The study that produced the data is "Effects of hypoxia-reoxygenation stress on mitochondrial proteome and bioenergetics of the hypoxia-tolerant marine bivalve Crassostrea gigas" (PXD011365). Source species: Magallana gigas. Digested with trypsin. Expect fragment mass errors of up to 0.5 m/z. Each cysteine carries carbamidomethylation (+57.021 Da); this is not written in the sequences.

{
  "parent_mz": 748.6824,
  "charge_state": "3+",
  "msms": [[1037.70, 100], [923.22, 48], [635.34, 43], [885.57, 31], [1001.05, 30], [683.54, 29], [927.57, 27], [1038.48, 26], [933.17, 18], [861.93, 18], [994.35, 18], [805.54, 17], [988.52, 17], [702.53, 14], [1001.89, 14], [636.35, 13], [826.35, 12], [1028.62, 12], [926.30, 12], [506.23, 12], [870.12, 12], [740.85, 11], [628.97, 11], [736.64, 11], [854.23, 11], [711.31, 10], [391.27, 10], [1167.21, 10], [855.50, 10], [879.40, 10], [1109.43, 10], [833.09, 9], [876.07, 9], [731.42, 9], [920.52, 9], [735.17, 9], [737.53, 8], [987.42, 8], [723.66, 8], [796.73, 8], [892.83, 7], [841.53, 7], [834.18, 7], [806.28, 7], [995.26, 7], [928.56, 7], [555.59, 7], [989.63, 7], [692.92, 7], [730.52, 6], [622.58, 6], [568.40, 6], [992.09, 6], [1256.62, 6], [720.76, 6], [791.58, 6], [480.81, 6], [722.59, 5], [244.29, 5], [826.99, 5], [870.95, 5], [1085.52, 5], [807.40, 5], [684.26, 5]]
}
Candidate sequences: {"AVSFAEHVFFDDMLEDFPK": "secure, 99%"}
Modified residues: none
Chemical formula: C105H146N22O31S
Theoretical neutral mass: 2243.0245 Da
Matched intensity: 54%
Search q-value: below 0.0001
Neutral mass: 2243.025 Da
Marked peaks: {"y2": 244.29, "y3": 391.27, "y4": 506.23, "y5": 635.34, "y7": 879.40, "y9": 1109.43, "y9 2+": 555.59, "y10": 1256.62, "y10 2+": 628.97, "y11 2+": 702.53, "y15 2+": 920.52, "y17 2+": 1037.70, "b8": 841.53, "b9": 988.52, "b10 2+": 568.40, "b12 2+": 683.54, "b14 2+": 805.54, "b15 2+": 870.12, "b16 2+": 927.57, "b17 2+": 1001.05, "y6-H2O": 730.52, "y6-NH3": 731.42, "y14-H2O 2+": 876.07, "y17-H2O 2+": 1028.62, "b17-H2O 2+": 992.09, "y8 or y16 2+": 994.35, "y5 13C": 636.35, "b9 13C": 989.63}